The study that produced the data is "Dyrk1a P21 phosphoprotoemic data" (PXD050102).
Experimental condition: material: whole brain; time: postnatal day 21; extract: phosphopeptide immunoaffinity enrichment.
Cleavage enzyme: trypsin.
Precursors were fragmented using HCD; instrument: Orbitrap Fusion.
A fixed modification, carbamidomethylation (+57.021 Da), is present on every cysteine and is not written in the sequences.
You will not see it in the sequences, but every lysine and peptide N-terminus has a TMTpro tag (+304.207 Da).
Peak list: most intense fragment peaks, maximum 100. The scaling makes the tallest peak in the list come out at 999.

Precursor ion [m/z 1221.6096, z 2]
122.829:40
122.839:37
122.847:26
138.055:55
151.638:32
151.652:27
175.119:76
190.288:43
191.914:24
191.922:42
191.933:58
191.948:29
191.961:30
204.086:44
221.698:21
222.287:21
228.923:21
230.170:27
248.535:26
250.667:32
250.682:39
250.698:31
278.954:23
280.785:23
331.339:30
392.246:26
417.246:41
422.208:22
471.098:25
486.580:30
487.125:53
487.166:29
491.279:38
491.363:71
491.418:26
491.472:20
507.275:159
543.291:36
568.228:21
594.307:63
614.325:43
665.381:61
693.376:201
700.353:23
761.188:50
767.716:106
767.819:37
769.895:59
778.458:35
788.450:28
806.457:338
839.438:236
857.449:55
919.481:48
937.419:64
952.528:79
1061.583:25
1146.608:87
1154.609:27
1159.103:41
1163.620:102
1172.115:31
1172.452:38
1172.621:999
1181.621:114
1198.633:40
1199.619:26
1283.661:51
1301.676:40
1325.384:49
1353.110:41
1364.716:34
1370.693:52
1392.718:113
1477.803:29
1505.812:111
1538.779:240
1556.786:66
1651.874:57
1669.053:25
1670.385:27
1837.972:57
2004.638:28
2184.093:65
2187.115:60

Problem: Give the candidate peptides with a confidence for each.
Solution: SDSVLPASHGHLPQAGS(ph)LER
Probability correct: 99%

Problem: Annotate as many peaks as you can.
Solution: {"175.119": "y(1)", "392.246": "b(1)", "417.246": "y(3)", "507.275": "b(2)", "543.291": "y(5)-H3PO4", "594.307": "b(3)", "614.325": "y(6)-H3PO4", "665.381": "a(4)", "693.376": "b(4)", "769.895": "y(15)-H3PO4²⁺", "788.450": "b(5)-H2O", "806.457": "b(5)", "839.438": "y(8)-H3PO4", "857.449": "b(14)-NH3²⁺", "919.481": "y(18)-H3PO4²⁺", "937.419": "y(8)", "952.528": "y(9)-H3PO4", "1061.583": "b(8)", "1146.608": "y(11)-H3PO4", "1172.621": "precursor-H3PO4²⁺", "1198.633": "b(9)", "1283.661": "y(12)-H3PO4", "1370.693": "y(13)-H3PO4", "1392.718": "b(11)", "1477.803": "a(12)", "1505.812": "b(12)", "1538.779": "y(15)-H3PO4", "1651.874": "y(16)-H3PO4", "1837.972": "y(18)-H3PO4"}

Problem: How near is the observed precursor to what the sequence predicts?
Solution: Taking 1221.6085 as the calculated m/z, the error equals +0.9 ppm.

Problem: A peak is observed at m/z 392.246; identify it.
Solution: The peak at m/z 392.246 comes from b(1), that is, the first residue (S), charge 1+.

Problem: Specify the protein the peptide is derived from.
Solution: Misshapen-like kinase 1 (Mink1, Q9JM52), residues 713 to 732.